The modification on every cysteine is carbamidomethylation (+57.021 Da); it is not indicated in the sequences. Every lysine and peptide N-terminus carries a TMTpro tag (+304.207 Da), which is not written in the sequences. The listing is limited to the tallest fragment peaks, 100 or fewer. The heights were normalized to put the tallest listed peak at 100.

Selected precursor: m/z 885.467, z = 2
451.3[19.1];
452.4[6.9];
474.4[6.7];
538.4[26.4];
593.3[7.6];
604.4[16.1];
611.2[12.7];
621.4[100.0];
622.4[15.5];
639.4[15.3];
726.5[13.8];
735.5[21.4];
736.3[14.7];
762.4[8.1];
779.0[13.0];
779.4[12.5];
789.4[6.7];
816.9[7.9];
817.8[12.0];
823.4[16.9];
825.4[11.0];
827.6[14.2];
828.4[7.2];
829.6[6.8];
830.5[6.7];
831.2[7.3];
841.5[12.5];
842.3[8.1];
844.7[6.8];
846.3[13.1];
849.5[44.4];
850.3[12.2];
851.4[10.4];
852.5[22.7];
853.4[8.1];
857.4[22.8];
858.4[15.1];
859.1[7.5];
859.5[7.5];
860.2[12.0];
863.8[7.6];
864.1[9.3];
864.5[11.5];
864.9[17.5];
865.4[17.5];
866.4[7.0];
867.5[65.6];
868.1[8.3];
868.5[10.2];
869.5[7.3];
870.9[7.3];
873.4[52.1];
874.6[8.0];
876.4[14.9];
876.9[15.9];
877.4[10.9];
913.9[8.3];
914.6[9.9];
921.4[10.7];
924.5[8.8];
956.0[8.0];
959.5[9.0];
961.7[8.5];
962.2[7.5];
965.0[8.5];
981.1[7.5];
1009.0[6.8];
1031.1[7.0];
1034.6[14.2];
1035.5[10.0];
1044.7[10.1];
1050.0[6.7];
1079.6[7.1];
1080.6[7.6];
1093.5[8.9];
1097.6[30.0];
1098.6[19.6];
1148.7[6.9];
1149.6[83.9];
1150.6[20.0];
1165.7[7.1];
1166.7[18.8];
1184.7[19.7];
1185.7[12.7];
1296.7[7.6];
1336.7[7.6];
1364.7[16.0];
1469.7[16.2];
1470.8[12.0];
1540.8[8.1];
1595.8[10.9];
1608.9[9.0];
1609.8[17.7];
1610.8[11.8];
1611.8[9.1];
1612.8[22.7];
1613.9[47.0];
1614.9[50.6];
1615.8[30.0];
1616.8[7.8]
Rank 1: TSNQWLDFWLR - very strong, 99%
Calculated monoisotopic mass: 1768.9221 Da
Intensity explained: 26%
Neutral mass: 1768.919 Da
Labelled peaks: 474.4 is y3; 604.4 is y4-NH3; 621.4 is y4; 622.4 is y4 M+1; 639.4 is y9^2; 735.5 is b4; 849.5 is y6; 876.4 is parent-H2O^2; 921.4 is b5; 1034.6 is b6; 1149.6 is b7; 1150.6 is b7 M+1; 1296.7 is b8; 1364.7 is y10; 1595.8 is b10

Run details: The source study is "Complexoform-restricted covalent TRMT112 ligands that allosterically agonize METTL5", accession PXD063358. The sample is from Homo sapiens. Ramos cells treated with competitors (50 µM, 3 h) then alkyne probes (10 µM, 1 h); lysate click-conjugated to biotin-azide, streptavidin-enriched, on-bead trypsin digest, TMT labelled, fractionated; C18 nanoLC, Orbitrap MS3-based TMT quantification. The sample: strain: Ramos; material: cells; extract: streptavidin enrichment of probe-labelled proteins (protein-directed ABPP); method: TMT multiplex, MS3, Orbitrap; multiplexed conditions: DMSO or competitors FWG-1A, FWG-1B, FWG-2A, FWG-2B (50 µM, 3 h) followed by alkyne probes FWG-3A, FWG-3B, FWG-4A, FWG-4B (10 µM, 1 h); fraction: 01. Cleavage enzyme: trypsin. Peptides were fragmented with CID. Low-resolution MS/MS; allow 0.5 m/z on fragment masses.